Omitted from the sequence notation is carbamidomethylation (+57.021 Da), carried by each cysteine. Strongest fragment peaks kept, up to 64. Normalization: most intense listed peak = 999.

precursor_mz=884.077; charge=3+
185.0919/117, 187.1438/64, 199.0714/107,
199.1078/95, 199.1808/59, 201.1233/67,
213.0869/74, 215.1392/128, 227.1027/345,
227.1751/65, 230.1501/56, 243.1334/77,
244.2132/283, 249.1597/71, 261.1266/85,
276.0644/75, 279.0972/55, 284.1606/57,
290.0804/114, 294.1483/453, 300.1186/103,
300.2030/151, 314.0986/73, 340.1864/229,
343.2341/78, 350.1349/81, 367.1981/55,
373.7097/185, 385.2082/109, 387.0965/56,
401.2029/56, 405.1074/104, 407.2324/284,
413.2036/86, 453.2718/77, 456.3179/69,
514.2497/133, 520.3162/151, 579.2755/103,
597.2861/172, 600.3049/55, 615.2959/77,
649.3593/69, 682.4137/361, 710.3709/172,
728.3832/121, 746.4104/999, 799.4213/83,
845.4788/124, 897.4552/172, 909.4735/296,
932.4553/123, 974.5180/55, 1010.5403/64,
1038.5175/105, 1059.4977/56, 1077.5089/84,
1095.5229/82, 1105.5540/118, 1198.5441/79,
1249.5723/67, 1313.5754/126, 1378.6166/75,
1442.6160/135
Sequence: ETSLTTLADYIEDCEYPEIIM[Oxidation]K
Estimated confidence: firm
Mods: oxidation on M21; Molecular formula: C115H180N24O43S2; Calculated mass: 2649.2078 Da; Bonds covered: 12 of 21; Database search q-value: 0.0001; Source protein: Coatomer subunit gamma (EHI_040700, A0A8U0WPW7); Protein positions: 434-455; Organism: Entamoeba histolytica; Precursor neutral mass: 2649.209 Da
Interpreted peaks:
y6 746.4104
y2 294.1483
y6-CH4SO 682.4137
int. PE 227.1027
y7 909.4735
y3 407.2324
int. PEI 340.1864
y6(2+) 373.7097
y4 520.3162
y11 1442.6160
b5-H2O 514.2497
int. LT 215.1392
y10 1313.5754
y7-CH4SO 845.4788
b9 932.4553
b7-H2O 728.3832
int. CE 290.0804
y8 1038.5175
int. EDC 405.1074
b3-H2O 300.1186
int. PE-CO 199.1078
b4-H2O 413.2036
int. IM[Oxidation] 261.1266
b10-H2O 1077.5089
b8-H2O 799.4213
b10 1095.5229
int. ADY 350.1349
y9 1198.5441
y3-CH4SO 343.2341
b6-H2O 615.2959
int. IE 243.1334
int. PEII 453.2718
y11-CH4SO 1378.6166
int. DC 276.0644
b2-H2O 213.0869
y5 649.3593
y4-CH4SO 456.3179
int. SL 201.1233
y10-CH4SO 1249.5723
int. II 227.1751
int. LT-CO 187.1438
int. II-CO 199.1808
y2-CH4SO 230.1501
int. TLAD 401.2029
int. EDC-H2O 387.0965
int. PEIIM[Oxidation] 600.3049
y8-CH4SO 974.5180
int. DY 279.0972

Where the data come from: The sample was obtained from Entamoeba histolytica HM-1:IMSS. Sample details: strain: HM-1:IMSS; material: trophozoites; genotype: empty vector (pEhEx-HA mock); treatment: DSP crosslinking; medium: BIS medium; extract: anti-HA co-immunoprecipitation eluate. Digested with trypsin. Mass spectrometer: Orbitrap Fusion Lumos.